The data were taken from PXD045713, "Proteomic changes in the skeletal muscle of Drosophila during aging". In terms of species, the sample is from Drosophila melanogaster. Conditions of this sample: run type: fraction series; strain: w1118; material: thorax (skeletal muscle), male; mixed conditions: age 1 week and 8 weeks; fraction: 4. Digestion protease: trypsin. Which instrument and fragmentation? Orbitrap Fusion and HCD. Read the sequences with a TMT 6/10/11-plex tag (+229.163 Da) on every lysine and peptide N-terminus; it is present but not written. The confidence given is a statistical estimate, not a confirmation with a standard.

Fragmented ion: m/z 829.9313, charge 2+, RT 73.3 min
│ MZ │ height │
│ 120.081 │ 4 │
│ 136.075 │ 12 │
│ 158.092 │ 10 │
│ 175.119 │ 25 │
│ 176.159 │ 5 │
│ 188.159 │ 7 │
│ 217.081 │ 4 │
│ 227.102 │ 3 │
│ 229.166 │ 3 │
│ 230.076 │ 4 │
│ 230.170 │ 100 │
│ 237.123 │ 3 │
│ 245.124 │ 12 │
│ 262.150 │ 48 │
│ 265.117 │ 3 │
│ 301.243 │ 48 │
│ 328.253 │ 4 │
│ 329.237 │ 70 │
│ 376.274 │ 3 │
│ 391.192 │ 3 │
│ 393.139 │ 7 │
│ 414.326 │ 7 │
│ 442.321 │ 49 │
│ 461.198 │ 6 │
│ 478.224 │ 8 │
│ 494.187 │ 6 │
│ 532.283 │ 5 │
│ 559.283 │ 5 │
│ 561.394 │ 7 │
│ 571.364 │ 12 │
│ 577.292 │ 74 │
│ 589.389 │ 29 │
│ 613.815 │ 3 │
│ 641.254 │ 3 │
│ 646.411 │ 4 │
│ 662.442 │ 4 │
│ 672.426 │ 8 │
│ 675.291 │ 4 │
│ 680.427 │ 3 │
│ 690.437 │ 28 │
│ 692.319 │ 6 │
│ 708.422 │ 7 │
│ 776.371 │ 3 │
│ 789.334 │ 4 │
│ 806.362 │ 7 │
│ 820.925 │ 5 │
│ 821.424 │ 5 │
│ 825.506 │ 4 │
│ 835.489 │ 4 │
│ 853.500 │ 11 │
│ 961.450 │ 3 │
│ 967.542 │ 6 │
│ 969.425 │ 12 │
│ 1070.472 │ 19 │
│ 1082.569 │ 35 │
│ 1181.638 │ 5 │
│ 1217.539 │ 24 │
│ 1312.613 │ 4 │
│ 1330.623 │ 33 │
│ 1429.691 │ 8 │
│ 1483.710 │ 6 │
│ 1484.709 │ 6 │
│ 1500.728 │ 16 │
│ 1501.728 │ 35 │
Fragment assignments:
175.119,y1 +R
262.150,y2 +S
391.192,y3 +E
478.224,y4 +S
577.292,y5 +V
692.319,y6 +D
806.362,y7 +N
969.425,y8 +Y
1070.472,y9 +T
1217.539,y10 +F
1330.623,y11 +L
329.237,b1 +V
442.321,b2 +L
589.389,b3 +F
690.437,b4 +T
853.500,b5 +Y
967.542,b6 +N
1082.569,b7 +D
1181.638,b8 +V
158.092,y1-17
245.124,y2-17
461.198,y4-17
559.283,y5-18
675.291,y6-17
789.334,y7-17
1312.613,y11-18
672.426,b4-18
835.489,b5-18
301.243,a1
414.326,a2
561.394,a3
662.442,a4
825.506,a5
820.925,p-18^2
821.424,p-17^2
217.081,SE internal
230.076,ND internal
237.123,TY-28 internal
265.117,TY internal
393.139,YND internal
494.187,TYND internal
120.081,Imm-F
136.075,Imm-Y
230.170,intact tag
Best candidate: VLFTYNDVSESR
Posterior probability: 0.99
Formula: C71[13C]4H116N17[15N]O24
Calculated monoisotopic mass: 1657.8514 Da
Error: -2.0 ppm
Matched intensity: 85%
Backbone bonds with an ion: 11 of 11
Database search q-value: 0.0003
Neutral mass: 1657.848 Da